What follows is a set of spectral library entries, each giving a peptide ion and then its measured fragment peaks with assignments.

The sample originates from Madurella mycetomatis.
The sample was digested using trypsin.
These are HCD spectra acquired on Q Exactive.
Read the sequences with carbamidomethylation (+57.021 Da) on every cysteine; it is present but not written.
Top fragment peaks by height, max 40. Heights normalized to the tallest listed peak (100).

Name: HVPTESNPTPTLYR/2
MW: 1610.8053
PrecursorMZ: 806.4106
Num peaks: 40
158.093 1 y1-NH3
164.118 22
166.152 1
171.112 4 int PT-CO
175.118 6 y1
181.097 3 int PT-H2O
192.113 5
199.108 4 int PT
209.140 89 a2
220.110 2
237.134 39 b2
294.182 3
295.109 2
310.141 3 int PTE-H2O
328.151 2 int PTE
329.900 2
415.181 2 int PTES
512.204 3
529.226 5 int PTESN
632.340 5 y5-NH3
649.365 9 y5
678.381 18
762.445 3
787.444 3
830.449 2 y7-NH3
847.469 25 y7
944.470 4 y8-NH3
961.492 3
962.514 3
1004.503 3
1048.536 13 y9
1067.789 3
1177.585 7 y10
1234.610 3
1278.630 4 y11
1331.665 10
1357.694 4
1358.674 6
1375.685 100 y12
1618.384 3
How sure: almost certain

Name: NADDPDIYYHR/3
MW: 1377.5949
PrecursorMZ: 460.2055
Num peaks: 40
141.066 16
143.081 22
147.112 39
158.092 40 a2
175.119 100 y1
185.091 20
185.165 34
186.088 30 b2
197.128 20
201.123 24
213.087 68
215.139 20
223.155 18
225.044 15
233.129 16
240.134 19
244.165 18
251.150 34
289.162 17
295.149 19 y2-NH3
301.130 17
306.160 22
312.178 27 y2
328.113 15 int DDP
338.182 25
448.256 41
475.244 48 y3
476.241 15
536.283 79
544.325 17
632.324 15
638.302 60 y4
659.348 16
705.397 16
715.406 50
751.382 36 y5
778.415 20
805.454 17
866.417 34 y6
963.465 17 y7
How sure: almost certain